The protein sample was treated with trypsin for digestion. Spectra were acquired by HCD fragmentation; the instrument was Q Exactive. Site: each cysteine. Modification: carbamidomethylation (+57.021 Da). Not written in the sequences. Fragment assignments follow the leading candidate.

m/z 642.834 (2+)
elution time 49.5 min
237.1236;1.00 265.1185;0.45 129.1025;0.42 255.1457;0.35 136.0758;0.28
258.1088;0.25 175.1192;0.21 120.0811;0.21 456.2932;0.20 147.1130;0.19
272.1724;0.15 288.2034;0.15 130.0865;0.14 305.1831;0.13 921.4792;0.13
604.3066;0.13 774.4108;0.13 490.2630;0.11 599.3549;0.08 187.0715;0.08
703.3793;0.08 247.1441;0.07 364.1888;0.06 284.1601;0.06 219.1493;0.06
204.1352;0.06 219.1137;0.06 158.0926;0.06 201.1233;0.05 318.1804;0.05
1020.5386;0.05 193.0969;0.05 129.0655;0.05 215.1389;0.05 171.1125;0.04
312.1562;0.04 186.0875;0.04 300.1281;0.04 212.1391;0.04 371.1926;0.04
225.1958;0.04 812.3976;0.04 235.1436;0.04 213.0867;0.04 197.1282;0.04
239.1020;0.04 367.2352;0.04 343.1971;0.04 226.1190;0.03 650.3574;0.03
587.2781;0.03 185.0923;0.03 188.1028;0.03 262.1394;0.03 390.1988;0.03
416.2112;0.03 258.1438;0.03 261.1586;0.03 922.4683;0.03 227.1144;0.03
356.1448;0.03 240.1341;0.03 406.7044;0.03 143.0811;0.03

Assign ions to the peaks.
{"y1": 147.1130, "y2": 204.1352, "y3": 305.1831, "y5": 490.2630, "y6": 604.3066, "y7": 703.3793, "y8": 774.4108, "y9": 921.4792, "y10": 1020.5386, "b2": 265.1185, "b3": 364.1888, "y1-18": 129.1025, "y1-17": 130.0865, "y4-17": 416.2112, "y6-17": 587.2781, "a2": 237.1236, "GQ-28 internal": 158.0926, "AV internal": 171.1125, "GQ internal": 186.0875, "FA internal": 219.1137, "VF-28 internal": 219.1493, "VF internal": 247.1441, "VFA internal": 318.1804, "imm(F)": 120.0811, "imm(Y)": 136.0758}

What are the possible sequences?
TYVFAVNGQTGK, firm, 99%

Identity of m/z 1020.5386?
Peak m/z 1020.5386 -> y10: the last 10 residues (VFAVNGQTGK), charge 1+.

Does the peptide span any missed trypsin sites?
There are none.

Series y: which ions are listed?
y1, y2, y3, y5, y6, y7, y8, y9 and y10.